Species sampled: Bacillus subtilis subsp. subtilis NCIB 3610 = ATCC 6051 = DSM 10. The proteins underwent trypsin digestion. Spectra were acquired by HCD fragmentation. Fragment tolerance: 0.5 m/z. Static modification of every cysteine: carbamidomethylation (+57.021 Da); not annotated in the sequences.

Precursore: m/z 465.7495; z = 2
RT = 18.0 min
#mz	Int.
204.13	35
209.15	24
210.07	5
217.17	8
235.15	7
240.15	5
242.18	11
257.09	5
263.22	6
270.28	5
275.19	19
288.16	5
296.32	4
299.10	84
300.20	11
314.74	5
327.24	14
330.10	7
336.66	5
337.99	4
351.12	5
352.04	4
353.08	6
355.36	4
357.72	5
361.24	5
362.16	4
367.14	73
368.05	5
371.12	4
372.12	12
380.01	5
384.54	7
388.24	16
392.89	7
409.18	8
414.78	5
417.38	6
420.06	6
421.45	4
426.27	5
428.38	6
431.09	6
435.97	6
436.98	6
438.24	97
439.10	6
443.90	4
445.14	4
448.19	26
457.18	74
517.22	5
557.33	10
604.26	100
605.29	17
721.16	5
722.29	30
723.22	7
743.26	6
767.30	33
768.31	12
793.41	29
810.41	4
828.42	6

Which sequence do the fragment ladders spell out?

Precursor at m/z 465.7495 and 2+, hence neutral mass 929.484 Da.

Reading the y ions from the C-terminus, with water plus a proton (19.018) as the start:
y2 275.19: +256.17 = a mass that would fit K/Q + K/Q
y3 388.24: +113.05 = L/I
y4 517.22: +128.98 = E
y5 604.26: +87.04 = S
y6 767.30: +163.04 = Y
Step from the last y ion to MH+: 163.19 = Y

From these steps alone: YYSEL(256.17 Da). Any L could be I.

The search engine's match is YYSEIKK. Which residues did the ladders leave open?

KK accounts for the 256.17 gap (calc. 256.190).
Whole peptide: calculated 929.486 Da, measured 929.484.

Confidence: firm
Assigned peaks: 275.19 = y2, 299.10 = a2, 327.24 = b2, 388.24 = y3, 457.18 = precursor-H2O 2+, 517.22 = y4, 604.26 = y5, 605.29 = y5 M+1, 767.30 = y6, 768.31 = y6 M+1